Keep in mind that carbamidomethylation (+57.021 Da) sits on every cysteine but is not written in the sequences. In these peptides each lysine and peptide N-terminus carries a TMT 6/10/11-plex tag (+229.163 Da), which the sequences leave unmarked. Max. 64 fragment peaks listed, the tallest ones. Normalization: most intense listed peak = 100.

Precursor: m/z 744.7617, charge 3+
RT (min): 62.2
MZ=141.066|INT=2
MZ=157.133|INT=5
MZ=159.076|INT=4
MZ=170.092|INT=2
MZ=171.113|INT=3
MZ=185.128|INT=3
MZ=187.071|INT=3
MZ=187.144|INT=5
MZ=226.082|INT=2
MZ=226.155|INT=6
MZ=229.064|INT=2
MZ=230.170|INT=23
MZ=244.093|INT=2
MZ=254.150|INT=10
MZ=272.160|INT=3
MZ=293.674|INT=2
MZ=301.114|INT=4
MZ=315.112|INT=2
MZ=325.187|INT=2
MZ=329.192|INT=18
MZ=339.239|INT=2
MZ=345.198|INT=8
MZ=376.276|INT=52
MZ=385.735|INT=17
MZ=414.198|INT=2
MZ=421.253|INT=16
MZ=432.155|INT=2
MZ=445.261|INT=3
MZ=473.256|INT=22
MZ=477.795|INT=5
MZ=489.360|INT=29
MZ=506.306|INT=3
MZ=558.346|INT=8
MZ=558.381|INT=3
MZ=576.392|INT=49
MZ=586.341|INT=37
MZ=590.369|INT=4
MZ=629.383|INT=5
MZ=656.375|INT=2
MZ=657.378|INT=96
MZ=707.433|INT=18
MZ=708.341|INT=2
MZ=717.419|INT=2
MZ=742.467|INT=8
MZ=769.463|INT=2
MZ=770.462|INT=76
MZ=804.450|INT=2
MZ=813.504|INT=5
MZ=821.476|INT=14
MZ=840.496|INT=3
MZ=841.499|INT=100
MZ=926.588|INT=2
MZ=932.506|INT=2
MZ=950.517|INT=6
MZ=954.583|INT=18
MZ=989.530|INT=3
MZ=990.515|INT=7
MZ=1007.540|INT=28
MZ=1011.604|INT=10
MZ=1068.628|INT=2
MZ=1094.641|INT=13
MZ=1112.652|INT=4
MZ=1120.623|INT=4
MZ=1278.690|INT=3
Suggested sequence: DQLALAIGTLGENMSLK (confidence 0.99)
Modified residues: only the fixed ones | Elemental formula: C92[13C]8H172N22[15N]2O30S | Theoretical neutral mass: 2231.2601 Da | Mass error: +1.4 ppm | Matched intensity: 88% | Organism: Rattus norvegicus | Measured neutral mass: 2231.263 Da
Fragment annotation: y1 at 376.276 | y2 at 489.360 | y3 at 576.392 | y4 at 707.433 | y5 at 821.476 | y6 at 950.517 | y7 at 1007.540 | y8 at 1120.623 | y10 at 1278.690 | b1 at 345.198 | b2 at 473.256 | b3 at 586.341 | b4 at 657.378 | b5 at 770.462 | b6 at 841.499 | b7 at 954.583 | b8 at 1011.604 | b9 at 1112.652 | y3-H2O at 558.381 | y5-NH3 at 804.450 | y6-H2O at 932.506 | y7-H2O at 989.530 | y7-NH3 at 990.515 | b9-H2O at 1094.641 | a2 at 445.261 | a3 at 558.346 | a4 at 629.383 | a5 at 742.467 | a6 at 813.504 | a7 at 926.588 | internal-GT-H2O at 141.066 | internal-LA-CO at 157.133 | internal-GT at 159.076 | internal-IG at 171.113 | internal-LA at 185.128 | internal-GE at 187.071 | internal-EN-H2O at 226.082 | internal-EN at 244.093 | internal-IGT-H2O at 254.150 | internal-IGT at 272.160 | internal-GEN at 301.114 | internal-LGEN at 414.198 | internal-GENM at 432.155 | cleaved tag at 230.170

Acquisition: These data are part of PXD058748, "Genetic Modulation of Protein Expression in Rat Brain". Organism of origin: Rattus norvegicus. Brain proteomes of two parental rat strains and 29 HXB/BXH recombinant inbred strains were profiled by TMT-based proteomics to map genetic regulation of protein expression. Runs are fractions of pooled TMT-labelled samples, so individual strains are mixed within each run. Proteolytic enzyme: trypsin. Fragmentation by HCD; spectra measured on Orbitrap Fusion.